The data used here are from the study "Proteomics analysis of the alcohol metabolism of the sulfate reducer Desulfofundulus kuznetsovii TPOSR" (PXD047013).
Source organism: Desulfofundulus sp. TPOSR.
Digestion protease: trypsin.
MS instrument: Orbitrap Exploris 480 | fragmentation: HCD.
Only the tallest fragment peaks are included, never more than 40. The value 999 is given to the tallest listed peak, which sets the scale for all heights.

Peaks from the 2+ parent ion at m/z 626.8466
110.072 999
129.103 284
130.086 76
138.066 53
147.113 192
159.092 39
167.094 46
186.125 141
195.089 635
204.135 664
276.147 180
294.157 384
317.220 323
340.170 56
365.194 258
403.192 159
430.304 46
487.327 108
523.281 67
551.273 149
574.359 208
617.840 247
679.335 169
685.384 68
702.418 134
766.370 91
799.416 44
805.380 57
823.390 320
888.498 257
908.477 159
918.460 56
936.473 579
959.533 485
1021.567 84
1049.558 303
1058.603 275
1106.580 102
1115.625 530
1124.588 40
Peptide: HGVAWQSGLLGK 0.99
Chemical formula: C57H89N17O15
Calculated monoisotopic mass: 1251.6724 Da
Error: +5.0 ppm
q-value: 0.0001
Protein match: M18 family aminopeptidase (SAMN02745219_00808, A0A1M6D3I5)
Protein positions: 398-409
Explained peaks:
y1 147.113
y2 204.135
y3 317.220
y4 430.304
y5 487.327
y6 574.359
y7 702.418
y8 888.498
y9 959.533
y10 1058.603
y11 1115.625
b2 195.089
b3 294.157
b4 365.194
b5 551.273
b6 679.335
b6++ 340.170
b7 766.370
b8 823.390
b9 936.473
b10 1049.558
b11 1106.580
y1-H2O 129.103
y1-NH3 130.086
y2-H2O 186.125
b3-H2O 276.147
b8-H2O 805.380
b8-H2O++ 403.192
b9-H2O 918.460
a2 167.094
a5 523.281
a9 908.477
a10 1021.567
p-H2O++ 617.840
immonium H 110.072
immonium W 159.092